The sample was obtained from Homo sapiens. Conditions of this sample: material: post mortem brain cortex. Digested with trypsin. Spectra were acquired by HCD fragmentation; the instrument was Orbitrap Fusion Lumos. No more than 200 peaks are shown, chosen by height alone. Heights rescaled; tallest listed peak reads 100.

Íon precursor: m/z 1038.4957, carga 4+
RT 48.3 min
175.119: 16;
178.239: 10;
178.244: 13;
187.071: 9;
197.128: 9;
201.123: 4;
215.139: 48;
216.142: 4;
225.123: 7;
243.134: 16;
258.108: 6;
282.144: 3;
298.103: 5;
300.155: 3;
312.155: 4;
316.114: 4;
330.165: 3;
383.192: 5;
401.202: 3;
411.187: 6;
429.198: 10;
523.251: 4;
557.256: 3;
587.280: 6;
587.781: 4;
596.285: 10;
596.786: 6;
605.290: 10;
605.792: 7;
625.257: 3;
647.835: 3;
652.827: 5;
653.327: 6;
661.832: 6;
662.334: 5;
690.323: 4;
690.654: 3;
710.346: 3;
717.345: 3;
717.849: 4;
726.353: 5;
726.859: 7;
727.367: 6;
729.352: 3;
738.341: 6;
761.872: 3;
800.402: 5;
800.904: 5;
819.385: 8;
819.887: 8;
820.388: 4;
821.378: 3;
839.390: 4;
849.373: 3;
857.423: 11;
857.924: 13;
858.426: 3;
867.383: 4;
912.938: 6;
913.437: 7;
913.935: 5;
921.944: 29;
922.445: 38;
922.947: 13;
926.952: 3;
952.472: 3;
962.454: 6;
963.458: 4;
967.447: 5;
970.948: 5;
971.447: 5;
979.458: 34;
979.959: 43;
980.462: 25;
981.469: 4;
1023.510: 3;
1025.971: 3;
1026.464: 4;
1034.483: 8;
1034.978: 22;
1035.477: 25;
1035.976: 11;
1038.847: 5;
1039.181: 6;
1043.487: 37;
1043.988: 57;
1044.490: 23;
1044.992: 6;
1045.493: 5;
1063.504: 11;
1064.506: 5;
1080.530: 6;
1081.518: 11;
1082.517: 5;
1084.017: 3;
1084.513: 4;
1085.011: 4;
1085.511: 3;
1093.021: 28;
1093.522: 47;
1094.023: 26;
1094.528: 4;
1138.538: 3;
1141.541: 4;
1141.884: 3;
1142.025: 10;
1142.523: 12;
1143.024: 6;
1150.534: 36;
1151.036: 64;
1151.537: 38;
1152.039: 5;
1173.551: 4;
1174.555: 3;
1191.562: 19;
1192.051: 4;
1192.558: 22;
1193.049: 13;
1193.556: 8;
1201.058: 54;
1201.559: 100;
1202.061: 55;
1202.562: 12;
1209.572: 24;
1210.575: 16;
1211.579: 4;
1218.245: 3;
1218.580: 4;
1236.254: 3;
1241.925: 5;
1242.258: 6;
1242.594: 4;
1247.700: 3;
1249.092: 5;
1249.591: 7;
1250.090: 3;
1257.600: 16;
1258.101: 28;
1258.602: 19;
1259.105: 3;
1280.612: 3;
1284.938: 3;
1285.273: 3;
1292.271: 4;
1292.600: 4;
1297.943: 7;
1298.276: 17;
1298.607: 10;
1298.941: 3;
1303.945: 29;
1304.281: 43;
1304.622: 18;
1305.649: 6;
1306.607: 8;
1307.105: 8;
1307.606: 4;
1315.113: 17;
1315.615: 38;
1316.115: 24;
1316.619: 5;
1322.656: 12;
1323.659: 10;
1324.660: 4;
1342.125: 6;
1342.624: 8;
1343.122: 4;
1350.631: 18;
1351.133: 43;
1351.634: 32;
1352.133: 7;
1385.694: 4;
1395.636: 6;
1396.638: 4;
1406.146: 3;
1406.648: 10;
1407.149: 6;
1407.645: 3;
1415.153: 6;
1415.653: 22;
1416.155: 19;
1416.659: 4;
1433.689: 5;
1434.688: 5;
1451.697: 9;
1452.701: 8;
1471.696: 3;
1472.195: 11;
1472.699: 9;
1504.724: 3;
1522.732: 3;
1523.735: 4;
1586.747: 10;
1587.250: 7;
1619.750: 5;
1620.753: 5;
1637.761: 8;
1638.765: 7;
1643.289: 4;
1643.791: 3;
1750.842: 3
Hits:
* EIGEATEHLTQLEADLTDVQDENFNANHALSGLERDR (prob. 99%)
Mods: none
Molecular formula: C173H272N52O67
Monoisotopic mass: 4149.9475 Da
Precursor mass error: +1.5 ppm
Share of listed intensity explained: 80%
Cleavages seen: 19 of 36
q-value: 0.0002
From protein: Laminin subunit beta-2 (LAMB2, P55268)
Organism: Homo sapiens
Order taken from the database: E1-I2, A5-H8, L9-T10, F24-D36
Fragment assignments: 175.119 [y1], 187.071 [internal GE], 201.123 [internal LS], 215.139 [a2], 216.142 [a2 isotope], 225.123 [b2-H2O], 243.134 [b2], 258.108 [internal GEA], 282.144 [b3-H2O], 298.103 [internal EAD-H2O], 300.155 [b3], 312.155 [internal DLT-H2O], 316.114 [internal EAD], 330.165 [internal DLT], 401.202 [a4], 411.187 [b4-H2O], 429.198 [b4], 596.285 [b11-H2O++], 596.786 [b11-H2O++ isotope], 605.290 [b11++], 605.792 [b11++ isotope], 652.827 [b12-H2O++], 653.327 [b12-H2O++ isotope], 661.832 [b12++], 662.334 [b12++ isotope], 717.345 [b13-H2O++], 717.849 [b13-H2O++ isotope], 726.353 [b13++], 726.859 [b13++ isotope], 727.367 [b13++ 2nd isotope], 761.872 [b14++], 800.402 [y14++], 800.904 [y14++ isotope], 819.385 [b15++], 819.887 [b15++ isotope], 820.388 [b15++ 2nd isotope], 839.390 [a8], 849.373 [b8-H2O], 857.423 [y15++], 857.924 [y15++ isotope], 858.426 [y15++ 2nd isotope], 867.383 [b8], 912.938 [y16-H2O++], 913.437 [y16-H2O++ isotope], 913.935 [y16-H2O++ 2nd isotope], 921.944 [y16++], 922.445 [y16++ isotope], 922.947 [y16++ 2nd isotope], 962.454 [b9-H2O], 963.458 [b9-H2O isotope], 970.948 [y17-NH3++], 971.447 [y17-NH3++ isotope], 979.458 [y17++], 979.959 [y17++ isotope], 980.462 [y17++ 2nd isotope], 1034.483 [y18-H2O++], 1034.978 [y18-NH3++], 1035.477 [y18-NH3++ isotope], 1035.976 [y18-NH3++ 2nd isotope], 1043.487 [y18++], 1043.988 [y18++ isotope], 1044.490 [y18++ 2nd isotope], 1044.992 [y18++ 3rd isotope], 1063.504 [b10-H2O], 1064.506 [b10-H2O isotope], 1081.518 [b10], 1082.517 [b10 isotope], 1084.017 [y19-H2O++], 1084.513 [y19-H2O++ isotope], 1085.011 [y19-H2O++ 2nd isotope], 1085.511 [y19-H2O++ 3rd isotope], 1093.021 [y19++], 1093.522 [y19++ isotope], 1094.023 [y19++ 2nd isotope], 1094.528 [y19++ 3rd isotope], 1142.025 [y20-NH3++], 1142.523 [y20-NH3++ isotope], 1143.024 [y20-NH3++ 2nd isotope], 1150.534 [y20++], 1151.036 [y20++ isotope], 1151.537 [y20++ 2nd isotope], 1152.039 [y20++ 3rd isotope], 1191.562 [b11-H2O], 1192.558 [b11-H2O isotope], 1193.556 [b11-H2O 2nd isotope], 1201.058 [y21++], 1201.559 [y21++ isotope], 1202.061 [y21++ 2nd isotope], 1202.562 [y21++ 3rd isotope], 1209.572 [b11], 1210.575 [b11 isotope], 1211.579 [b11 2nd isotope], 1249.092 [y22-NH3++], 1249.591 [y22-NH3++ isotope], 1250.090 [y22-NH3++ 2nd isotope], 1257.600 [y22++], 1258.101 [y22++ isotope], 1258.602 [y22++ 2nd isotope], 1259.105 [y22++ 3rd isotope], 1306.607 [y23-NH3++], 1307.105 [y23-NH3++ isotope], 1307.606 [y23-NH3++ 2nd isotope], 1315.113 [y23++], 1315.615 [y23++ isotope], 1316.115 [y23++ 2nd isotope], 1316.619 [y23++ 3rd isotope], 1322.656 [b12], 1323.659 [b12 isotope], 1324.660 [b12 2nd isotope], 1342.125 [y24-NH3++], 1342.624 [y24-NH3++ isotope], 1343.122 [y24-NH3++ 2nd isotope], 1350.631 [y24++], 1351.133 [y24++ isotope], 1351.634 [y24++ 2nd isotope], 1352.133 [y24++ 3rd isotope], 1406.146 [y25-H2O++], 1406.648 [y25-NH3++], 1407.149 [y25-NH3++ isotope], 1407.645 [y25-NH3++ 2nd isotope], 1415.153 [y25++], 1433.689 [b13-H2O], 1434.688 [b13-H2O isotope], 1451.697 [b13], 1452.701 [b13 isotope], 1471.696 [y26++], 1504.724 [b14-H2O], 1522.732 [b14], 1523.735 [b14 isotope], 1619.750 [b15-H2O], 1620.753 [b15-H2O isotope], 1637.761 [b15], 1638.765 [b15 isotope], 1750.842 [b16]